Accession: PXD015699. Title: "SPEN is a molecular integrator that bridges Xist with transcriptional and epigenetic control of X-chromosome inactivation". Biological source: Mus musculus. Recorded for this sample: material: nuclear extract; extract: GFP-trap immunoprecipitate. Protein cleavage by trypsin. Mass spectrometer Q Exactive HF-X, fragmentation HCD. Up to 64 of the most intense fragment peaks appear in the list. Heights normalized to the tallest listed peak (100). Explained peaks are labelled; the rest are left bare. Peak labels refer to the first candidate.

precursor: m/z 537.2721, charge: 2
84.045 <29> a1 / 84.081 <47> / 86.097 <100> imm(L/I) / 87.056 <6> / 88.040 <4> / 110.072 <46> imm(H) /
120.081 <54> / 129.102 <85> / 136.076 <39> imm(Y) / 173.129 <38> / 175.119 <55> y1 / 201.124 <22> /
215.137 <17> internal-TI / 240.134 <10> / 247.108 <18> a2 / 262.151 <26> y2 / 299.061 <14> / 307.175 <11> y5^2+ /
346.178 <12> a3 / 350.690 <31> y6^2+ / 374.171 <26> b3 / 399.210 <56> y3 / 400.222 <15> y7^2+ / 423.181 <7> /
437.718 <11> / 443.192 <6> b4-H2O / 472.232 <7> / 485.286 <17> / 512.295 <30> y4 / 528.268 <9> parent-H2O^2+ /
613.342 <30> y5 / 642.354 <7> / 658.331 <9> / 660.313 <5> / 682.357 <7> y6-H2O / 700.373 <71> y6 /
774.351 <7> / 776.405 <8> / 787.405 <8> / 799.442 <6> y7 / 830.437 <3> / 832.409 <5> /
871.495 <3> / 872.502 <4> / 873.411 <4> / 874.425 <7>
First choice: [Gln->pyro-Glu]-QYVSTIHSR
Est. probability: 99%
Modifications: cyclisation to pyroglutamate on the N-terminus; Precursor error: -0.5 ppm; Matched intensity: 62%; Protein: MKIAA0225 protein (Nup205, Q6ZQG1); Position in protein: 364-372; Protein's organism: Mus musculus; Neutral mass: 1072.530 Da; Residues whose order the peaks leave open: Q1-Y2